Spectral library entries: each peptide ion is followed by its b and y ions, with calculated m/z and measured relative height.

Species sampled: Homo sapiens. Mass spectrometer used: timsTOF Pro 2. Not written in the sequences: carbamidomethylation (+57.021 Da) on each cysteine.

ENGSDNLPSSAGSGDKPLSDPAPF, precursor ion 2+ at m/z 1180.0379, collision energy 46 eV
- 730.300;71 b7
- 827.353;100 b8
- 843.425;58 y8
- 1445.691;74 y15
- 1629.776;11 y17

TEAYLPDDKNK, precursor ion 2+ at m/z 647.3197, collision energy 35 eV
- 231.098;100 b2
- 302.135;72 b3
- 465.198;79 b4
- 578.282;52 b5
- 619.305;37 y5
- 716.357;95 y6
- 829.441;60 y7
- 992.505;59 y8
- 1063.542;53 y9

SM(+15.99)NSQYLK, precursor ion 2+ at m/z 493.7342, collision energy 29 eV
- 551.319;34 y4
- 564.208;54 b5
- 638.351;50 y5
- 727.272;19 b6
- 752.394;100 y6
- 899.429;25 y7